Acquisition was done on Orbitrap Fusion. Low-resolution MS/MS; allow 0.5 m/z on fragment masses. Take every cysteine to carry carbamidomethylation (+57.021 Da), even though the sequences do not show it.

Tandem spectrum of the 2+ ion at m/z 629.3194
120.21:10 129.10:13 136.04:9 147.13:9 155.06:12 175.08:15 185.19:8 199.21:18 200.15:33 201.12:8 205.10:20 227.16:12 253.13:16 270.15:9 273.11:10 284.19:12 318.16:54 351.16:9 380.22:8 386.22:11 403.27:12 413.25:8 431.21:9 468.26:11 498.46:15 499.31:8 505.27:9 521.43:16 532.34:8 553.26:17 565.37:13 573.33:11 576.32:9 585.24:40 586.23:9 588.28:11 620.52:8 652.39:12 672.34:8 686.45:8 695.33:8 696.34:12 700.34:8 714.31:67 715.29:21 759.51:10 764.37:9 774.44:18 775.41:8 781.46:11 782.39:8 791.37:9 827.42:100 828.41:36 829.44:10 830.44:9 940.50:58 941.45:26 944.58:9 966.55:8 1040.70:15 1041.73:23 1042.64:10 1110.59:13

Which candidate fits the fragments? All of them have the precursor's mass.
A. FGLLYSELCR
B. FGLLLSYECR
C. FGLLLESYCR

Pick C, FGLLLESYCR. Matching b and y ions: 7 for A, 8 for B and 10 for C.

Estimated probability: 0.99
Fragment ions: 175.08 is y1, 585.24 is y4, 714.31 is y5, 827.42 is y6, 940.50 is y7, 1110.59 is y9, 205.10 is b2, 318.16 is b3, 431.21 is b4, 696.34 is y5-18, 413.25 is b4-18, 403.27 is a4, 620.52 is p-18^2, 136.04 is Imm-Y, 586.23 is y4 M+1, 715.29 is y5 M+1, 828.41 is y6 M+1, 941.45 is y7 M+1